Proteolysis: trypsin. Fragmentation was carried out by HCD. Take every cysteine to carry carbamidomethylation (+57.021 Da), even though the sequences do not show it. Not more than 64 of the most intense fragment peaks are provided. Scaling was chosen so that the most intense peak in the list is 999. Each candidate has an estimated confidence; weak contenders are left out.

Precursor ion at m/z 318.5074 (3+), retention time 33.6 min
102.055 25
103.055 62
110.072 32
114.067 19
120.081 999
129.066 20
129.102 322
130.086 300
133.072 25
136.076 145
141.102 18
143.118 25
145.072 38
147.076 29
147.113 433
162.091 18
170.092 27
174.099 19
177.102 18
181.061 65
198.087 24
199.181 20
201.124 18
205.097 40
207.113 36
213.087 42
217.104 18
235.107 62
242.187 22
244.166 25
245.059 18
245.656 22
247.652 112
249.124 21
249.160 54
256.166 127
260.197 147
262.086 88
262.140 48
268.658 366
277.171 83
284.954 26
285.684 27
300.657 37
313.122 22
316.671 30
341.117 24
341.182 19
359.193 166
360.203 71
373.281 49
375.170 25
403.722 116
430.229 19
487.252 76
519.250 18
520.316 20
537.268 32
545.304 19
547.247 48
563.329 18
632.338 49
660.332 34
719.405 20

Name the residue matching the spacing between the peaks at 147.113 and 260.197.
Observed 113.084, residue mass 113.084, matched to leucine or isoleucine (L/I).

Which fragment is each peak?
* 147.113 = y1
* 260.197 = y2
* 719.405 = y6
* 360.203 = y6++
* 403.722 = y7++
* 235.107 = b2
* 129.102 = y1-H2O
* 130.086 = y1-NH3
* 242.187 = y2-H2O
* 207.113 = a2
* 120.081 = imm(F)

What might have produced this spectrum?
FSSDRTIK
Confidence in the match: 95%

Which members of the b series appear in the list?
b2.